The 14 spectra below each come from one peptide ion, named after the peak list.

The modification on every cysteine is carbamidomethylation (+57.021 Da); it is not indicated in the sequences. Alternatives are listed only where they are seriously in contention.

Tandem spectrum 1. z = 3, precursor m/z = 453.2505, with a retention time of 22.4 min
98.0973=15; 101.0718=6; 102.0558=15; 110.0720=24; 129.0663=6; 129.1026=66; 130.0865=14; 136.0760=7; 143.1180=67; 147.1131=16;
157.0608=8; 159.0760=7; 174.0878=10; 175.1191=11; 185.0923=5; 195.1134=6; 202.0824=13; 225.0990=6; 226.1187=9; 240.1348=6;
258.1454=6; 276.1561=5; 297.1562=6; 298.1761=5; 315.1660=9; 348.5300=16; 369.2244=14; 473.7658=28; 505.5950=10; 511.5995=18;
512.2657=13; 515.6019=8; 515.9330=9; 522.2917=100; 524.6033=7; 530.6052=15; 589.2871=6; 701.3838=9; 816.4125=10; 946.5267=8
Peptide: NSLPPSHQKPPR - fairly confident
PTMs: none
Molecular formula: C59H96N20O17
Source protein: Acetyl-CoA carboxylase 2 (ACACB, O00763)
Organism: Homo sapiens
Order not fixed by the main ion series: N1-S2, P5-K9
Identified fragments: 101.0718 [imm. Q]; 110.0720 [imm. H]; 174.0878 [a2]; 175.1191 [y1]; 202.0824 [b2]; 297.1562 [b3-18]; 298.1761 [internal-SLP]; 315.1660 [b3]; 348.5300 [y9^3]; 369.2244 [y3]; 473.7658 [y8^2]; 522.2917 [y9^2]; 946.5267 [y8]

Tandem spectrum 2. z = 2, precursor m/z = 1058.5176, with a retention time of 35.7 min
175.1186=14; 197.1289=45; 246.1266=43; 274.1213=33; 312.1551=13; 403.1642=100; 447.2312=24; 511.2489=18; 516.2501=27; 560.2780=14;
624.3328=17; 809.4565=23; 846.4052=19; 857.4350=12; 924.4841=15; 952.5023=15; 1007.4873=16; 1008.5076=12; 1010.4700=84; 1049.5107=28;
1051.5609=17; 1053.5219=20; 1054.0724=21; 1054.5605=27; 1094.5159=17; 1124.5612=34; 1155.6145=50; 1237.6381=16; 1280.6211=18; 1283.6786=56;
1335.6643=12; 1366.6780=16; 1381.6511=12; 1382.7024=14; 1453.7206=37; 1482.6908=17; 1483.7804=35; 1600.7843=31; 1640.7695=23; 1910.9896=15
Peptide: CLELFSELAEDKENYKK - confident
PTMs: only the fixed ones
Molecular formula: C93H146N22O32S
Source protein: Heat shock protein HSP 90-beta (HSP90AB1, P08238)
Organism: Homo sapiens
Order not fixed by the main ion series: C1-L2, K12-K17
Identified fragments: 246.1266 [a2]; 274.1213 [b2]; 403.1642 [b3]; 516.2501 [b4]; 809.4565 [y6]; 857.4350 [y14^2]; 924.4841 [y7]; 1049.5107 [precursor-18^2]; 1053.5219 [y8]; 1124.5612 [y9]; 1237.6381 [y10]; 1366.6780 [y11]; 1453.7206 [y12]; 1600.7843 [y13]

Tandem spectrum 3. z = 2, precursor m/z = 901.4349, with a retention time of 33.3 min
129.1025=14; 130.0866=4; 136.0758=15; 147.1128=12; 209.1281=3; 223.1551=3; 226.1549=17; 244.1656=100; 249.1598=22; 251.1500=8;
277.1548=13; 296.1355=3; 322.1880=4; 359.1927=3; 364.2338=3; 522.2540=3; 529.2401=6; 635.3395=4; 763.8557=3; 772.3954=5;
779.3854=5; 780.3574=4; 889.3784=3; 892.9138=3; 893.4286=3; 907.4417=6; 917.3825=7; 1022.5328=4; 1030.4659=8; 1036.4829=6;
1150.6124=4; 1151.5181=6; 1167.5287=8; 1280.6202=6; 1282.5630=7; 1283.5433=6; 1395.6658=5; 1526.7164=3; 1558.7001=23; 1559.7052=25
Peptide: YLMDEGAHLHIYDPK - confident
PTMs: none
Molecular formula: C82H120N20O24S
Source protein: UDP-glucose 6-dehydrogenase (UGDH, O60701)
Organism: Homo sapiens
Order not fixed by the main ion series: Y1-L2, M3-A7
Identified fragments: 129.1025 [y1-18]; 130.0866 [y1-17]; 136.0758 [imm. Y]; 147.1128 [y1]; 223.1551 [internal-HL-28]; 226.1549 [y2-18]; 244.1656 [y2]; 249.1598 [a2]; 251.1500 [internal-HL]; 277.1548 [b2]; 322.1880 [internal-AHL]; 359.1927 [y3]; 364.2338 [internal-LHI]; 522.2540 [y4]; 529.2401 [internal-HIYD]; 635.3395 [y5]; 772.3954 [y6]; 892.9138 [precursor-17^2]; 917.3825 [b8]; 1022.5328 [y8]; 1030.4659 [b9]; 1167.5287 [b10]; 1280.6202 [b11]; 1558.7001 [b13]; 1559.7052 [b13 M+1]

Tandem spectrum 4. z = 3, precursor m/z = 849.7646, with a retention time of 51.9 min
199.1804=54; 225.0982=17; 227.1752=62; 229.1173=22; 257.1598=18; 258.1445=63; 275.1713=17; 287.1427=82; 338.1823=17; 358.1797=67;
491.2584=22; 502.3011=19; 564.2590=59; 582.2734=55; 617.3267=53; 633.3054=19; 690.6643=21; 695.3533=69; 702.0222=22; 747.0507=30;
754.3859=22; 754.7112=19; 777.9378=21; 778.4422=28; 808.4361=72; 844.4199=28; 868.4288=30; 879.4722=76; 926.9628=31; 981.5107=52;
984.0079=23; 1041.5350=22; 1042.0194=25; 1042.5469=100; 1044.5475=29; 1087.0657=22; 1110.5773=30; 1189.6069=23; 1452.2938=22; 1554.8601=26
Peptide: (+42.01)-MIASHLLAYFFTELNHDQVQK - confident
PTMs: acetylation on the N-terminus
Molecular formula: C117H175N29O33S
Source protein: Hexokinase-2 (HK2, P52789)
Organism: Homo sapiens
Order not fixed by the main ion series: M1-I2, S4-H5, F11-E13, Q18-V19, Q20-K21
Identified fragments: 199.1804 [internal-LL-28]; 225.0982 [internal-SH]; 227.1752 [internal-LL]; 257.1598 [y2-18]; 258.1445 [y2-17]; 275.1713 [y2]; 287.1427 [b2]; 338.1823 [internal-SHL]; 358.1797 [b3]; 491.2584 [y8^2]; 502.3011 [y4]; 564.2590 [b5-18]; 582.2734 [b5]; 617.3267 [y5]; 695.3533 [b6]; 754.3859 [y6]; 808.4361 [b7]; 868.4288 [y7]; 879.4722 [b8]; 926.9628 [y15^2]; 981.5107 [y8]; 1042.5469 [b9]; 1189.6069 [b10]

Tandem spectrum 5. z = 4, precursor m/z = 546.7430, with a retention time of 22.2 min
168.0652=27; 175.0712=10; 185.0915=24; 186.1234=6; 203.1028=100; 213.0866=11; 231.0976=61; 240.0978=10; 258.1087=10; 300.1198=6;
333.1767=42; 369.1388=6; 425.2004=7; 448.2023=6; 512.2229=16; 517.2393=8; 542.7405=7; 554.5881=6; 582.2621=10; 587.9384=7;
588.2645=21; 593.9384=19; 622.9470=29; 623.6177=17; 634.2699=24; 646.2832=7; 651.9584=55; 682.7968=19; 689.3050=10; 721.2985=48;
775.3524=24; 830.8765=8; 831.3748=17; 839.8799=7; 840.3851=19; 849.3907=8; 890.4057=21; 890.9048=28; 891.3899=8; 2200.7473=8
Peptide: TESSTEGKEQEEKSGEDGEK - confident
PTMs: none
Molecular formula: C85H138N24O43
Source protein: Matrin-3 (MATR3, P43243)
Organism: Homo sapiens
Order not fixed by the main ion series: T1-E2, G7-K8, E9-E12, G15-E16, G18-K20
Identified fragments: 175.0712 [internal-SS]; 186.1234 [internal-GK]; 203.1028 [a2]; 213.0866 [b2-18]; 231.0976 [b2]; 240.0978 [internal-EQ-18]; 258.1087 [internal-EQ]; 300.1198 [b3-18]; 333.1767 [y3]; 425.2004 [y8^2]; 448.2023 [y4]; 517.2393 [y14^3]; 593.9384 [y16^3]; 622.9470 [y17^3]; 634.2699 [y6]; 651.9584 [y18^3]; 682.7968 [y12^2]; 721.2985 [y7]; 775.3524 [y14^2]; 830.8765 [y15-18^2]; 831.3748 [y8-18]; 839.8799 [y15^2]; 849.3907 [y8]; 890.4057 [y16^2]; 890.9048 [y16^2 M+1]

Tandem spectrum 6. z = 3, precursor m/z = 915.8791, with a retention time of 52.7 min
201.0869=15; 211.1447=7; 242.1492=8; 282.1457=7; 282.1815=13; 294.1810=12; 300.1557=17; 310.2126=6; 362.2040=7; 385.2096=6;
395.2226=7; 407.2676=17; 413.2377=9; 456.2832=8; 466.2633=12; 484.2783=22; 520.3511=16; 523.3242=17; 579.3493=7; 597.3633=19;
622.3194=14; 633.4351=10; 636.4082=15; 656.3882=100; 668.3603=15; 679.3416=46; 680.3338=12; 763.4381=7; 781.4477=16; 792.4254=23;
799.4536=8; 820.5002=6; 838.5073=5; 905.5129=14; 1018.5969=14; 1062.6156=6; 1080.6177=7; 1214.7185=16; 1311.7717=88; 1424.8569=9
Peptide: EAVLAITTPLAIQLPPVLIIGPYGTGK - confident
PTMs: none
Molecular formula: C130H217N29O35
Source protein: Probable helicase with zinc finger domain (HELZ, P42694)
Organism: Homo sapiens
Order not fixed by the main ion series: E1-A2, P9-Q13, P16-V17, P22-Y23, G24-K27
Identified fragments: 201.0869 [b2]; 211.1447 [internal-PL]; 242.1492 [internal-IQ]; 282.1457 [b3-18]; 282.1815 [internal-PLA]; 294.1810 [internal-PPV]; 300.1557 [b3]; 310.2126 [internal-PVL]; 362.2040 [y4]; 407.2676 [internal-LPPV]; 413.2377 [b4]; 456.2832 [a5]; 466.2633 [b5-18]; 484.2783 [b5]; 520.3511 [internal-PPVLI]; 523.3242 [internal-PLAIQ]; 579.3493 [b6-18]; 597.3633 [b6]; 622.3194 [y6]; 633.4351 [internal-PPVLII]; 636.4082 [internal-PLAIQL]; 656.3882 [y13^2]; 679.3416 [y7]; 781.4477 [b8-18]; 792.4254 [y8]; 799.4536 [b8]; 905.5129 [y9]; 1018.5969 [y10]; 1062.6156 [b11-18]; 1214.7185 [y12]; 1311.7717 [y13]; 1424.8569 [y14]

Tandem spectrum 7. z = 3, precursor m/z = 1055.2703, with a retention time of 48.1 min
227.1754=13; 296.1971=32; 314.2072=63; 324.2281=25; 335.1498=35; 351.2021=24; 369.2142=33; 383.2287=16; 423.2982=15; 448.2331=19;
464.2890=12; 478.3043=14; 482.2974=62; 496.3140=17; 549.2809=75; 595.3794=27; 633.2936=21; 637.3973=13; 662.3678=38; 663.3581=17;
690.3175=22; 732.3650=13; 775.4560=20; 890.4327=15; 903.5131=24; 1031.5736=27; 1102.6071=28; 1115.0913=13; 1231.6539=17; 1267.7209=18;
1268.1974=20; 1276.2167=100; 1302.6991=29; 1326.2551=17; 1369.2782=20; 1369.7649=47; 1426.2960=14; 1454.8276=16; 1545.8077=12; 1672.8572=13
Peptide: SILLSVPLLVVDNKQEIAEAQQLITICR - fairly confident
PTMs: only the fixed ones
Molecular formula: C140H243N37O43S
Source protein: Coatomer subunit alpha (COPA, P53621)
Organism: Homo sapiens
Order not fixed by the main ion series: S1-L3, L4-V6, P7-K14, Q15-I17, C27-R28
Identified fragments: 227.1754 [internal-IL]; 296.1971 [b3-18]; 314.2072 [b3]; 324.2281 [internal-PLL]; 335.1498 [y2]; 423.2982 [internal-VPLL]; 448.2331 [y3]; 496.3140 [b5-18]; 549.2809 [y4]; 595.3794 [b6-18]; 637.3973 [internal-PLLVVD]; 662.3678 [y5]; 775.4560 [y6]; 903.5131 [y7]; 1031.5736 [y8]; 1102.6071 [y9]; 1231.6539 [y10]; 1276.2167 [y22^2]; 1302.6991 [y11]; 1672.8572 [y14]

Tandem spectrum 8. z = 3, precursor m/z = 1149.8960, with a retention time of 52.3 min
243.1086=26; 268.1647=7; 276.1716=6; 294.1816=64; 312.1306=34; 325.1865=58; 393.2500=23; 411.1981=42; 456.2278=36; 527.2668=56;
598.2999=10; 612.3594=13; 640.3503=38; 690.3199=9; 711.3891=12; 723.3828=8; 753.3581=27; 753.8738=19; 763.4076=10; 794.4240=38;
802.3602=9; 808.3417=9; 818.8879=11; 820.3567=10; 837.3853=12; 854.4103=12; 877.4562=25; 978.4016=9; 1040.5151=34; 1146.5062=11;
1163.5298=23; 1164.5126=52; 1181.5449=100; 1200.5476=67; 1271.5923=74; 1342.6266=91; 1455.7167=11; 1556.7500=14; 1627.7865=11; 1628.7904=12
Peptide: NQSVFNFCAIPQVMAIATLAACYNNQQVFK - confident
PTMs: only the fixed ones
Molecular formula: C153H235N41O44S3
Source protein: Squalene synthase (FDFT1, P37268)
Organism: Homo sapiens
Order not fixed by the main ion series: N1-Q2, S3-N6, C8-I10, P11-I16, F29-K30
Identified fragments: 243.1086 [b2]; 276.1716 [y2-18]; 294.1816 [y2]; 312.1306 [b3-18]; 325.1865 [y5^2]; 393.2500 [y3]; 411.1981 [b4-18]; 456.2278 [internal-PQVM]; 527.2668 [internal-PQVMA]; 640.3503 [internal-PQVMAI]; 690.3199 [b6]; 763.4076 [y6]; 820.3567 [b7-17]; 837.3853 [b7]; 877.4562 [y7]; 1040.5151 [y8]; 1163.5298 [b10-18]; 1164.5126 [b10-17]; 1181.5449 [b10]; 1200.5476 [y9]; 1271.5923 [y10]; 1342.6266 [y11]; 1455.7167 [y12]; 1556.7500 [y13]; 1627.7865 [y14]; 1628.7904 [y14 M+1]

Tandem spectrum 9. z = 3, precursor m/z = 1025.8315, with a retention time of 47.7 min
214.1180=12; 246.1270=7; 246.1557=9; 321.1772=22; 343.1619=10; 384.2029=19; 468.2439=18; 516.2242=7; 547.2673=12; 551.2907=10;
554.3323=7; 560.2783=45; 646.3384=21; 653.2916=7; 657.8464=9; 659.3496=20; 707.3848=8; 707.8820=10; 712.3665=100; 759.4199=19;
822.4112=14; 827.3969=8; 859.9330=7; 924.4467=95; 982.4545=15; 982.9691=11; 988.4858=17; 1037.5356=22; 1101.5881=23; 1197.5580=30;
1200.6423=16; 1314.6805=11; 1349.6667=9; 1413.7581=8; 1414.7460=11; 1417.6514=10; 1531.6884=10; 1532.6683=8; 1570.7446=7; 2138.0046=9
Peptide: VFHYVLDNLVNVMNGYCLPDPFFSSK - confident
PTMs: only the fixed ones
Molecular formula: C143H207N33O39S2
Source protein: Acetyl-CoA carboxylase 1 (ACACA, Q13085)
Organism: Homo sapiens
Order not fixed by the main ion series: V1-H3, D7-N8, G15-Y16, P21-F22, S24-K26
Identified fragments: 214.1180 [internal-VN]; 321.1772 [y3]; 343.1619 [internal-LDN]; 384.2029 [b3]; 468.2439 [y4]; 547.2673 [b4]; 551.2907 [b9^2]; 646.3384 [b5]; 657.8464 [b11^2]; 707.3848 [b12^2]; 707.8820 [b12^2 M+1]; 712.3665 [y6]; 759.4199 [b6]; 827.3969 [y7]; 924.4467 [y8]; 988.4858 [b8]; 1037.5356 [y9]; 1101.5881 [b9]; 1197.5580 [y10]; 1200.6423 [b10]; 1314.6805 [b11]; 1413.7581 [b12]; 1417.6514 [y12]; 1531.6884 [y13]

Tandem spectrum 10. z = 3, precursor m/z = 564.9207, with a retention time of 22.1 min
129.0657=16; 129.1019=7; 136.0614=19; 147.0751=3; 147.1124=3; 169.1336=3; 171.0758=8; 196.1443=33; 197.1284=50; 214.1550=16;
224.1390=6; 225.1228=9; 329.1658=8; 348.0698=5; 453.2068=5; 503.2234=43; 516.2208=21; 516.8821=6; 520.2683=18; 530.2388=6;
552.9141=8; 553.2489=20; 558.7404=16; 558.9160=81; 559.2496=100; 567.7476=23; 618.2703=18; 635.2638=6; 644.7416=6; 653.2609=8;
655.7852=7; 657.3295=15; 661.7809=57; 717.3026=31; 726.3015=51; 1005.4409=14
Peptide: QIESTETSCHGCRK - confident
PTMs: only the fixed ones
Molecular formula: C65H109N23O26S2
Source protein: E3 ubiquitin-protein ligase RNF114 (RNF114, Q9Y508)
Organism: Homo sapiens
Order not fixed by the main ion series: Q1-I2, T7-C9, G11-R13
Identified fragments: 129.1019 [y1-18]; 147.1124 [y1]; 214.1550 [a2]; 224.1390 [b2-18]; 225.1228 [b2-17]; 329.1658 [y5^2]; 503.2234 [y8^2]; 520.2683 [y4]; 558.7404 [y9-18^2]; 558.9160 [precursor-18^3]; 559.2496 [precursor-17^3]; 567.7476 [y9^2]; 618.2703 [y10^2]; 653.2609 [y11-17^2]; 657.3295 [y5]; 661.7809 [y11^2]; 717.3026 [y12-18^2]; 726.3015 [y12^2]; 1005.4409 [y8]

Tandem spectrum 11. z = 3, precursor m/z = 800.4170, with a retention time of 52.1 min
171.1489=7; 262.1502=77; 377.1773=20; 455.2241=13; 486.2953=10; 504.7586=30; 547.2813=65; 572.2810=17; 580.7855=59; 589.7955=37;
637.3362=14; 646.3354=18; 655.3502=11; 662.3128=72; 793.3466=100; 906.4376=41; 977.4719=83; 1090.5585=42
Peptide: QDQIHSSIVSTLLALMDGLDSR - fairly confident
PTMs: none
Molecular formula: C101H171N29O36S
Source protein: ATPase family AAA domain-containing protein 2 (ATAD2, Q6PL18)
Organism: Homo sapiens
Order not fixed by the main ion series: Q1-I8, S10-L12, G18-L19, S21-R22
Identified fragments: 262.1502 [y2]; 377.1773 [y3]; 455.2241 [b8^2]; 504.7586 [b9^2]; 547.2813 [y5]; 589.7955 [b11-18^2]; 646.3354 [b12-18^2]; 655.3502 [b12^2]; 662.3128 [y6]; 793.3466 [y7]; 906.4376 [y8]; 977.4719 [y9]; 1090.5585 [y10]

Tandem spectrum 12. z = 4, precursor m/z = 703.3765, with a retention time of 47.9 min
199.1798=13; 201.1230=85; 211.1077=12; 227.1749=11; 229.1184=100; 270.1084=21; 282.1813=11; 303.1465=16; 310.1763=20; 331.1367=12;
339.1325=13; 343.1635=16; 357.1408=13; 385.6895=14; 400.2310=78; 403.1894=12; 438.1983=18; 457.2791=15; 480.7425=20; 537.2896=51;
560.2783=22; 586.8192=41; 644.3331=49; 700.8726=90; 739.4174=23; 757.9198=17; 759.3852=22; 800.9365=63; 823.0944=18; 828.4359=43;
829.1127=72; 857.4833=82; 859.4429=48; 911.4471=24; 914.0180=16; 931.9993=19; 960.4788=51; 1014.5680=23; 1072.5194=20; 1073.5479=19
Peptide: EVVPGDSVNSLLSILDVITGHQHPQR - confident
PTMs: none
Molecular formula: C122H200N36O40
Source protein: Patatin-like phospholipase domain-containing protein 6 (PNPLA6, Q8IY17)
Organism: Homo sapiens
Order not fixed by the main ion series: E1-V2, P4-S10, S13-I14, V17-I18, T19-Q22, P24-R26
Identified fragments: 199.1798 [internal-LL-28]; 201.1230 [a2]; 211.1077 [b2-18]; 227.1749 [internal-LL]; 229.1184 [b2]; 270.1084 [internal-PGD]; 310.1763 [b3-18]; 357.1408 [internal-PGDS]; 400.2310 [y3]; 480.7425 [y8^2]; 537.2896 [y4]; 586.8192 [y10^2]; 644.3331 [y11^2]; 700.8726 [y12^2]; 800.9365 [y14^2]; 828.4359 [y23^3]; 857.4833 [y15^2]; 914.0180 [y16^2]; 960.4788 [y8]

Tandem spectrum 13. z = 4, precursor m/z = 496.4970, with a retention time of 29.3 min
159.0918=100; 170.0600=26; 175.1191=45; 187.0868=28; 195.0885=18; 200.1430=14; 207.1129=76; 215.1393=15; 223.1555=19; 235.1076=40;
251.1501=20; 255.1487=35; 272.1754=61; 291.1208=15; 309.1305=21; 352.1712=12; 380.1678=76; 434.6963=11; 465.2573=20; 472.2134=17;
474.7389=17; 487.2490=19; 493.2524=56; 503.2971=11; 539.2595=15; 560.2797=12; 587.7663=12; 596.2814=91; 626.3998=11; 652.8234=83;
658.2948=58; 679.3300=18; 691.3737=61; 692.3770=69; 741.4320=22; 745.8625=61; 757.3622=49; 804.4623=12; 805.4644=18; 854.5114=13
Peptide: HGNALWLNERECSIQR - confident
PTMs: only the fixed ones
Molecular formula: C83H131N29O26S
Source protein: Propionyl-CoA carboxylase alpha chain, mitochondrial (PCCA, P05165)
Organism: Homo sapiens
Order not fixed by the main ion series: H1-G2, R10-C12, S13-Q15
Identified fragments: 159.0918 [imm. W]; 175.1191 [y1]; 195.0885 [b2]; 291.1208 [b3-18]; 309.1305 [b3]; 352.1712 [a4]; 380.1678 [b4]; 465.2573 [a5]; 474.7389 [y7^2]; 493.2524 [b5]; 503.2971 [y4]; 539.2595 [y8^2]; 587.7663 [y9-17^2]; 596.2814 [y9^2]; 652.8234 [y10^2]; 679.3300 [b6]; 745.8625 [y11^2]

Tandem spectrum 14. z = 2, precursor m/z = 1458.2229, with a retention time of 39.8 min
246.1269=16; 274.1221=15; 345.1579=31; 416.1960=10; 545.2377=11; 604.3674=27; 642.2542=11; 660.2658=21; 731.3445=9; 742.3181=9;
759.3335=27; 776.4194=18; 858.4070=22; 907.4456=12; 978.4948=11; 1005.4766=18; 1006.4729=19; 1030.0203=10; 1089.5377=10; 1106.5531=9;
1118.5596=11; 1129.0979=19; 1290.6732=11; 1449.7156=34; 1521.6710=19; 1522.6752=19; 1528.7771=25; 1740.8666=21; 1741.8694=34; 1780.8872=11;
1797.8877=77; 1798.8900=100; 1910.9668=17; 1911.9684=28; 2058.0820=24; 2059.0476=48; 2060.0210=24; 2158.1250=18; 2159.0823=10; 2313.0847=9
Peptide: CLAAEDVVFIGPDTHAIQAMGDKIESK - confident
PTMs: only the fixed ones
Molecular formula: C126H203N33O42S2
Source protein: Propionyl-CoA carboxylase alpha chain, mitochondrial (PCCA, P05165)
Organism: Homo sapiens
Order not fixed by the main ion series: C1-L2, P12-D13, T14-H15, A16-I17, G21-D22, K23-K27
Identified fragments: 246.1269 [a2]; 274.1221 [b2]; 345.1579 [b3]; 416.1960 [b4]; 545.2377 [b5]; 604.3674 [y5]; 642.2542 [b6-18]; 660.2658 [b6]; 731.3445 [a7]; 759.3335 [b7]; 776.4194 [y7]; 858.4070 [b8]; 907.4456 [y8]; 978.4948 [y9]; 1005.4766 [b9]; 1006.4729 [b9 M+1]; 1089.5377 [y10-17]; 1106.5531 [y10]; 1118.5596 [b10]; 1290.6732 [y12]; 1449.7156 [precursor-17^2]; 1528.7771 [y14]; 1740.8666 [y16]; 1741.8694 [y16 M+1]; 1797.8877 [y17]; 1798.8900 [y17 M+1]; 1910.9668 [y18]; 1911.9684 [y18 M+1]

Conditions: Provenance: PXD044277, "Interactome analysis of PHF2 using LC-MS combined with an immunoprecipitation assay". Sample origin: Homo sapiens. The study seeks proteins that interact with the histone demethylase PHF2 in liver cancer cells. HepG2 cells expressing Flag/SBP-tagged PHF2 were lysed, and PHF2 complexes were pulled down with either anti-Flag or streptavidin affinity beads, then identified by LC-MS/MS. HepG2 cells transfected with Flag/SBP-PHF2; anti-Flag or streptavidin affinity pull-down; SDS-PAGE, in-gel reduction, alkylation and trypsin digestion; nanoLC (Easy nLC-1000) Q Exactive, data-dependent top-20 MS/MS, 70 min gradient. Sample details: strain: HepG2; material: cells; genotype: overexpression of Flag/SBP-tagged PHF2; extract: streptavidin affinity pull-down; treatment: bait: Flag/SBP-PHF2. The peptides come from proteins digested with trypsin. Mass spectrometer: Q Exactive. Fragmentation method: HCD.